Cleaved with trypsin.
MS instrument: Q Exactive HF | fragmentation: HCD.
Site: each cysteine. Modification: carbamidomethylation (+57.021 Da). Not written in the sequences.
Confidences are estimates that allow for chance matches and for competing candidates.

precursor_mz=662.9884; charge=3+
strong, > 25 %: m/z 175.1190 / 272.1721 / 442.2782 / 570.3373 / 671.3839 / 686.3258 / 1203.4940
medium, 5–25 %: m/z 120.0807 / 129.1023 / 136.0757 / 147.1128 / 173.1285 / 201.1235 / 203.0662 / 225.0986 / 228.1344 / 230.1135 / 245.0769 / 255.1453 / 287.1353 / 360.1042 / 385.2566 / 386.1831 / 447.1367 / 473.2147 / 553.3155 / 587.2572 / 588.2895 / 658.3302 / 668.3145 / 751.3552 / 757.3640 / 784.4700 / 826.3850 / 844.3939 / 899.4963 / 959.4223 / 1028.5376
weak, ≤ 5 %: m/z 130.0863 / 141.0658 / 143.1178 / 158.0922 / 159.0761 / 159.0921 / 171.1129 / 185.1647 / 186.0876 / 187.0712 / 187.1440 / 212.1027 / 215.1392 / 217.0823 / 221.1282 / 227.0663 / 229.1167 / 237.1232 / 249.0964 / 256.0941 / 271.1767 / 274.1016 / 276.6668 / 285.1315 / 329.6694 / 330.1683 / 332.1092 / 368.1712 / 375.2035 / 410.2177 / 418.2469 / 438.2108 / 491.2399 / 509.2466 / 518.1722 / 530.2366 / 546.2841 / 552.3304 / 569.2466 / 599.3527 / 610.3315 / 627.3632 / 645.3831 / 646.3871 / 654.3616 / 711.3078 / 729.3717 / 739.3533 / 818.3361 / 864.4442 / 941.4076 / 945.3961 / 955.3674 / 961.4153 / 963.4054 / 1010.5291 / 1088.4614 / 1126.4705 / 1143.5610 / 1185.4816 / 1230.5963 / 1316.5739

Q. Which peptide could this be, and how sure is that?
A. TFHSGGVASDEDITQGLPR
Est. probability: 0.99

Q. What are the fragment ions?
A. 671.3839 y(6); 442.2782 y(4); 272.1721 y(2); 570.3373 y(5); 175.1190 y(1); 686.3258 b(7); 1203.4940 b(12); 757.3640 b(8); 255.1453 y(2)-NH3; 784.4700 y(7); 899.4963 y(8); 386.1831 b(3); 245.0769 int DE; 587.2572 b(6); 959.4223 b(10); 658.3302 a(7); 120.0807 imm(F); 201.1235 int DI-CO; 203.0662 int SD; 553.3155 y(5)-NH3; 230.1135 int TQ; 385.2566 y(3); 228.1344 int GVA; 844.3939 b(9); 473.2147 b(4); 360.1042 int DED; 447.1367 int SDED; 1028.5376 y(9); 287.1353 int TQG; 225.0986 int HS; 826.3850 b(9)-H2O; 668.3145 b(7)-H2O; 221.1282 a(2); 215.1392 int IT; 739.3533 b(8)-H2O; 158.0922 y(1)-NH3; 217.0823 int DE-CO; 256.0941 int ASD-H2O; 1088.4614 b(11); 1185.4816 b(12)-H2O; 159.0761 int AS; 143.1178 int VA-CO; 332.1092 int SDE; 654.3616 y(6)-NH3; 187.1440 int IT-CO; 227.0663 int DE-H2O; 1143.5610 y(10); 330.1683 int DIT; 229.1167 int DI; 186.0876 int QG; 171.1129 int VA; 212.1027 int TQ-H2O; 368.1712 b(3)-H2O; 729.3717 y(14)++; 530.2366 b(5); 569.2466 b(6)-H2O; 1316.5739 b(13); 141.0658 int AS-H2O; 1230.5963 y(11); 1010.5291 y(9)-H2O; 941.4076 b(10)-H2O; 274.1016 int ASD